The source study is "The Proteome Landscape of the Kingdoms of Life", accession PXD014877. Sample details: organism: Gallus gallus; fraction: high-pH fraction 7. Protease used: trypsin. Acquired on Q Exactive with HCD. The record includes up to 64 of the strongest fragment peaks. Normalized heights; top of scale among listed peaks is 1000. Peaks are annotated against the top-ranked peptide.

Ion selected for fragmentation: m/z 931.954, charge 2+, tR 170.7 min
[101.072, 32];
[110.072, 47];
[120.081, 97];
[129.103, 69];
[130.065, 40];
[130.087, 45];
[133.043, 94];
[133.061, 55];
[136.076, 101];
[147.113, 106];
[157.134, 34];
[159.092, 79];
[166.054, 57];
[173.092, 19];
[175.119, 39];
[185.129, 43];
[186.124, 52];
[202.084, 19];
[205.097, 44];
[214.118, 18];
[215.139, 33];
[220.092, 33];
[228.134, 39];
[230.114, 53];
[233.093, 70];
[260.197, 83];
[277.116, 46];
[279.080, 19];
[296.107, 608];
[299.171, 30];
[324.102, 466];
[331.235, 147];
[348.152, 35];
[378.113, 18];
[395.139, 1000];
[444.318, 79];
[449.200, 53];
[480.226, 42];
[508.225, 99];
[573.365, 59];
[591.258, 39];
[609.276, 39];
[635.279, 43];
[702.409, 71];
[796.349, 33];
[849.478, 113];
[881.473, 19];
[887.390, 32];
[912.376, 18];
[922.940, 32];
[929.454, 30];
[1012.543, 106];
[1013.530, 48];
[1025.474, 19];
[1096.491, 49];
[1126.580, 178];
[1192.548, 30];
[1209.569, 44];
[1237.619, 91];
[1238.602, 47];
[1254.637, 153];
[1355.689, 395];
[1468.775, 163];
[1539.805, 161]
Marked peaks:
395.139 b3
296.107 a2
324.102 b2
1355.689 y11
1126.580 y9
1468.775 y12
1539.805 y13
1254.637 y10
331.235 y3
849.478 y7
1012.543 y8
147.113 y1
136.076 immonium Y
508.225 b4
120.081 immonium F
133.043 a1
1237.619 y10-NH3
260.197 y2
444.318 y4
702.409 y6
129.103 y1-H2O
573.365 y5
230.114 internal TQ
130.087 y1-NH3
185.129 internal AL
480.226 a4
609.276 b5
591.258 b5-H2O
157.134 internal AL-CO
215.139 internal LT
922.940 prec-H2O++
101.072 immonium Q
ID: C[+57.0215]YALTQNYFEEIALK (confident)
Modified residues: carbamidomethylation on C1 | Formula: C85H127N19O26S | Calculated mass: 1861.8920 Da | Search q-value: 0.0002